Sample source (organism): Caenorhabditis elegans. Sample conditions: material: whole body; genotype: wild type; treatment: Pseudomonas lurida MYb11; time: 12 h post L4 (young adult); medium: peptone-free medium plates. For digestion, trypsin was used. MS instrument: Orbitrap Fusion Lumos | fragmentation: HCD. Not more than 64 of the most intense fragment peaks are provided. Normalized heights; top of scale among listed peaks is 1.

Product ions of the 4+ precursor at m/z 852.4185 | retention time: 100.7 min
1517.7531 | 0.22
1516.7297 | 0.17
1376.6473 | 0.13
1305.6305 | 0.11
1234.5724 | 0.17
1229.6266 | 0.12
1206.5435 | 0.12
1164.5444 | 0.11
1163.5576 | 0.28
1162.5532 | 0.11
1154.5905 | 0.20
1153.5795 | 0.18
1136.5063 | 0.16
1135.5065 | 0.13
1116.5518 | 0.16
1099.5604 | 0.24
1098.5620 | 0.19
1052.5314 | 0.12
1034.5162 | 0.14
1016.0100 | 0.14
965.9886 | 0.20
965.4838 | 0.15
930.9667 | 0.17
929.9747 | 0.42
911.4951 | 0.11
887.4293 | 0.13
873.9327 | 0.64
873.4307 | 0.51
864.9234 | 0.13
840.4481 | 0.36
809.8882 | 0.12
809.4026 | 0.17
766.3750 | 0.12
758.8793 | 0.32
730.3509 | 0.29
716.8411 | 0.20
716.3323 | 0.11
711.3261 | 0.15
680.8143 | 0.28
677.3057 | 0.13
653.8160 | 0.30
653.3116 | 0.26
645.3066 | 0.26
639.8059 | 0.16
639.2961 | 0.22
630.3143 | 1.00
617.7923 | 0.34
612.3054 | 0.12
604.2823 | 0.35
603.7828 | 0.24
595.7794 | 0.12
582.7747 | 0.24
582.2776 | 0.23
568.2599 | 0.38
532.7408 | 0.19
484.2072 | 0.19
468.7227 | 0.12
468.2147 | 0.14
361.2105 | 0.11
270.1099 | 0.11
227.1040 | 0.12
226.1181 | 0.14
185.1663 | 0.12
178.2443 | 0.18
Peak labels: 270.1099 -> int(PGD), 361.2105 -> y3, 484.2072 -> int(PGDVD), 582.2776 -> b11^2+, 582.7747 -> b11^2+ iso1, 612.3054 -> y6-H2O, 617.7923 -> b12^2+, 630.3143 -> y6, 653.3116 -> b13^2+, 653.8160 -> b13^2+ iso1, 730.3509 -> b15-H2O^2+, 758.8793 -> y15^2+, 809.4026 -> y16^2+, 840.4481 -> y8, 864.9234 -> y18-NH3^2+, 873.4307 -> y18^2+, 873.9327 -> y18^2+ iso1, 911.4951 -> y9, 929.9747 -> y19^2+, 965.4838 -> y20^2+, 965.9886 -> y20^2+ iso1, 1016.0100 -> y21^2+, 1034.5162 -> b10, 1153.5795 -> y12, 1154.5905 -> y12 iso1, 1163.5576 -> b11, 1234.5724 -> b12, 1305.6305 -> b13, 1376.6473 -> b14, 1516.7297 -> y15
Rank 1: VPEAVHQGTDEAAATAIGATPEHGANAPLPGDVDK (strong, 90%)
Modified residues: none
Formula: C145H228N42O53
Monoisotopic mass: 3405.6437 Da
Precursor mass error: +0.4 ppm
Cleavages seen: 15 of 34
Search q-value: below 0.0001
Taxon: Caenorhabditis elegans
Measured neutral mass: 3405.645 Da
Order not fixed by the main ion series: V1-D10, G18-A19, P21-H23, G24-N26, P28-L29, P30-D32, V33-K35